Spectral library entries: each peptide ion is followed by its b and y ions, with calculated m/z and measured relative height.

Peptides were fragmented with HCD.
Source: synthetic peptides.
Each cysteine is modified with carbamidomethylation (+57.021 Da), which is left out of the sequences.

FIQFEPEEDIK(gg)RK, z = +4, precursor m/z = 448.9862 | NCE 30
1031.5480 , 70 [y7]
902.5054 , 110 [y6]
773.4628 , 60 [y5]
658.4359 , 60 [y4]
564.8040 , 1000 [y8^2]
545.3518 , 50 [y3]
536.2867 , 130 [b4]
516.2776 , 200 [y7^2]
451.7563 , 140 [y6^2]
389.2183 , 400 [b3]
387.2350 , 40 [y5^2]
376.8718 , 230 [y8^3]
329.7216 , 80 [y4^2]
303.2139 , 30 [y2]
261.1598 , 130 [b2]
147.1128 , 30 [y1]

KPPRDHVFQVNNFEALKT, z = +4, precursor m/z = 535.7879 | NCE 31
977.5316 , 50 [b8]
936.4785 , 40 [y8]
890.4499 , 50 [b15^2]
854.9313 , 30 [b14^2]
830.4631 , 40 [b7]
822.4356 , 130 [y7]
790.4100 , 80 [b13^2]
716.8759 , 770 [b12^2]
659.8544 , 520 [b11^2]
602.8329 , 540 [b10^2]
594.3358 , 110 [b5]
561.3243 , 560 [y5]
553.2987 , 1000 [b9^2]
527.2758 , 120 [b13^3]
518.2771 , 30 [y9^2]
516.2719 , 30 [y13^3]
489.2694 , 390 [b8^2]
478.2530 , 160 [b12^3]
440.2387 , 100 [b11^3]
432.2816 , 460 [y4]
415.7352 , 110 [b7^2]
411.7214 , 20 [y7^2]
402.2244 , 50 [b10^3]
369.2016 , 210 [b9^3]
366.2010 , 30 [b6^2]
361.2445 , 110 [y3]
354.7000 , 40 [y6^2]
326.5154 , 20 [b8^3]
297.6715 , 20 [b5^2]
248.1605 , 430 [y2]
226.1550 , 40 [b2]
216.6445 , 20 [y4^2]
120.0655 , 240 [y1]

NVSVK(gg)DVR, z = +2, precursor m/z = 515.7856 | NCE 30
916.5211 , 20 [y7]
817.4526 , 1000 [y6]
757.3839 , 30 [b6]
730.4206 , 110 [y5]
631.3522 , 130 [y4]
458.7642 , 70 [y7^2]
409.2299 , 80 [y6^2]
400.2191 , 30 [b4]
389.2143 , 50 [y3]
365.7140 , 20 [y5^2]
301.1506 , 50 [b3]
274.1874 , 220 [y2]
214.1186 , 210 [b2]
175.1190 , 50 [y1]

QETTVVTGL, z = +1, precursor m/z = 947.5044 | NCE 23
816.4098 , 250 [b8]
759.3883 , 500 [b7]
690.4033 , 100 [y7]
658.3406 , 1000 [b6]
589.3555 , 60 [y6]
559.2722 , 920 [b5]
460.2038 , 230 [b4]
389.2395 , 140 [y4]
359.1561 , 120 [b3]
258.1085 , 90 [b2]

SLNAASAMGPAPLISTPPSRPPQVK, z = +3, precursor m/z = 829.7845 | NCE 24
1516.8846 , 30 [y14]
1306.7478 , 20 [y12]
1193.6637 , 70 [y11]
1144.1150 , 50 [y23^2]
1106.6317 , 40 [y10]
1087.0935 , 100 [y22^2]
1051.5750 , 360 [y21^2]
1016.0564 , 770 [y20^2]
1005.5840 , 220 [y9]
972.5404 , 380 [y19^2]
937.0219 , 650 [y18^2]
908.5312 , 10 [y8]
871.5016 , 1000 [y17^2]
842.9908 , 580 [y16^2]
803.3716 , 60 [b9]
758.9459 , 150 [y14^2]
746.3502 , 70 [b8]
615.3097 , 80 [b7]
568.3453 , 40 [y5]
544.2725 , 50 [b6]
503.2956 , 50 [y9^2]
457.2405 , 120 [b5]
386.2034 , 170 [b4]
315.1663 , 150 [b3]
201.1234 , 70 [b2]

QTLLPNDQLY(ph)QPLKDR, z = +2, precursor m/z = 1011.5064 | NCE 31
1679.8153 , 20 [y13]
1566.7312 , 630 [y12]
1469.6785 , 100 [y11]
1355.6355 , 70 [y10]
1240.6085 , 40 [y9]
1112.5499 , 120 [y8]
999.4659 , 190 [y7]
947.4771 , 20 [y15^2]
896.9533 , 20 [y14^2]
840.4113 , 210 [y13^2]
783.8693 , 1000 [y12^2]
756.4363 , 120 [y6]
735.3428 , 70 [y11^2]
678.3214 , 40 [y10^2]
628.3777 , 300 [y5]
620.8079 , 20 [y9^2]
456.2816 , 80 [b4]
418.2408 , 110 [y3]
343.1976 , 290 [b3]
290.1459 , 80 [y2]
230.1135 , 270 [b2]
175.1190 , 110 [y1]

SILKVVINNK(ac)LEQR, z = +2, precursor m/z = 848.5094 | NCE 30
1382.8114 , 170 [y11]
1254.7164 , 750 [y10]
1155.6481 , 1000 [y9]
1056.5796 , 630 [y8]
943.4955 , 550 [y7]
829.4526 , 150 [y6]
753.5233 , 60 [b7]
748.4514 , 220 [y12^2]
691.9094 , 330 [y11^2]
640.4392 , 210 [b6]
545.3042 , 80 [y4]
541.3708 , 490 [b5]
442.3024 , 50 [b4]
432.2201 , 60 [y3]
314.2074 , 160 [b3]
303.1775 , 60 [y2]
201.1234 , 330 [b2]
175.1190 , 70 [y1]

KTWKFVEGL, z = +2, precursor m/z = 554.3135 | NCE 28
979.5247 , 1000 [y8]
976.5251 , 145 [b8]
919.5036 , 420 [b7]
878.4771 , 783 [y7]
790.4610 , 391 [b6]
692.3978 , 391 [y6]
691.3926 , 159 [b5]
564.3028 , 188 [y5]
544.3242 , 246 [b4]
488.7662 , 188 [b8^2]
460.2554 , 290 [b7^2]
417.2344 , 116 [y4]
416.2292 , 188 [b3]
395.7342 , 43 [b6^2]
318.1660 , 217 [y3]
230.1499 , 188 [b2]
189.1234 , 565 [y2]
132.1019 , 377 [y1]

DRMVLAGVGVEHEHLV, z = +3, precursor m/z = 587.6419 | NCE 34
1393.6892 , 20 [b13]
1127.5878 , 80 [b11]
1018.5316 , 20 [y9]
998.5452 , 60 [b10]
919.4632 , 250 [y8]
899.4767 , 280 [b9]
862.4418 , 40 [y7]
842.4553 , 120 [b8]
822.4197 , 20 [b15^2]
765.8777 , 370 [b14^2]
763.3734 , 140 [y6]
743.3868 , 1000 [b7]
697.3483 , 340 [b13^2]
686.3654 , 160 [b6]
634.3307 , 130 [y5]
632.8270 , 120 [b12^2]
615.3283 , 310 [b5]
509.7694 , 50 [y9^2]
502.2442 , 280 [b4]
497.2718 , 70 [y4]
460.2352 , 160 [y8^2]
450.2420 , 60 [b9^2]
431.7245 , 50 [y7^2]
421.7313 , 30 [b8^2]
403.1758 , 50 [b3]
382.1903 , 20 [y6^2]
372.1971 , 80 [b7^2]
368.2292 , 160 [y3]
343.6863 , 60 [b6^2]
317.6690 , 60 [y5^2]
308.1678 , 20 [b5^2]
272.1353 , 50 [b2]
231.1703 , 210 [y2]
118.0863 , 130 [y1]

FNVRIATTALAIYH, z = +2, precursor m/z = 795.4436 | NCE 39
1434.8103 , 30 [b13]
1271.7471 , 60 [b12]
1158.6630 , 270 [b11]
1087.6259 , 120 [b10]
974.5418 , 240 [b9]
903.5047 , 40 [b8]
802.4570 , 20 [b7]
701.4093 , 30 [b6]
517.2881 , 40 [b4]
503.2613 , 10 [y4]
487.7745 , 20 [b9^2]
432.2242 , 30 [y3]
361.1870 , 10 [b3]
319.1401 , 270 [y2]
262.1186 , 50 [b2]
156.0768 , 1000 [y1]

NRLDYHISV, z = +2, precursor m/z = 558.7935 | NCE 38
799.3846 , 410 [b6]
662.3256 , 1000 [b5]
500.2540 , 130 [b8^2]
499.2623 , 630 [b4]
456.7379 , 10 [b7^2]
400.1959 , 270 [b6^2]
384.2354 , 10 [b3]
271.1513 , 30 [b2]
205.1183 , 90 [y2]
118.0863 , 20 [y1]

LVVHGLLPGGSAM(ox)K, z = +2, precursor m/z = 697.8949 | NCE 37
1101.6415 , 33 [b12]
1083.5615 , 133 [y11]
1030.6044 , 50 [b11]
946.5026 , 317 [y10]
943.5724 , 33 [b10]
889.4811 , 100 [y9]
776.3971 , 217 [y8]
732.4767 , 483 [b7]
663.3130 , 1000 [y7]
619.3926 , 517 [b6]
591.8186 , 33 [y12^2]
566.2603 , 83 [y6]
542.2844 , 367 [y11^2]
515.8058 , 33 [b11^2]
509.2388 , 67 [y5]
506.3085 , 350 [b5]
452.2173 , 67 [y4]
449.2871 , 167 [b4]
445.2442 , 100 [y9^2]
365.1853 , 117 [y3]
312.2282 , 50 [b3]
294.1482 , 450 [y2]
213.1598 , 767 [b2]
147.1128 , 233 [y1]

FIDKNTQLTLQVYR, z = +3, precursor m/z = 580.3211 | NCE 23
1174.6466 , 20 [b10]
1061.5626 , 90 [b9]
960.5149 , 140 [b8]
892.5251 , 280 [y7]
847.4308 , 300 [b7]
796.4437 , 120 [y13^2]
779.4410 , 690 [y6]
739.9017 , 1000 [y12^2]
719.3723 , 50 [b6]
701.3904 , 70 [b12^2]
682.3882 , 50 [y11^2]
678.3933 , 590 [y5]
651.8563 , 70 [b11^2]
618.3246 , 40 [b5]
587.8270 , 40 [b10^2]
565.3093 , 830 [y4]
561.3193 , 60 [y9^2]
531.2849 , 280 [b9^2]
504.2816 , 20 [b4]
480.7611 , 170 [b8^2]
446.7662 , 80 [y7^2]
437.2507 , 260 [y3]
424.2191 , 300 [b7^2]
390.2242 , 110 [y6^2]
376.1867 , 20 [b3]
339.7003 , 130 [y5^2]
338.1823 , 150 [y2]
283.1583 , 40 [y4^2]
261.1598 , 230 [b2]
175.1190 , 90 [y1]

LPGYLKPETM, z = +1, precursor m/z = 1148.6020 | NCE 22
1035.5179 , 50 [y9]
999.5510 , 120 [b9]
938.4652 , 200 [y8]
898.5033 , 90 [b8]
881.4437 , 30 [y7]
769.4607 , 20 [b7]
718.3804 , 50 [y6]
672.4079 , 1000 [b6]
605.2963 , 140 [y5]
544.3130 , 220 [b5]
477.2014 , 40 [y4]
431.2289 , 120 [b4]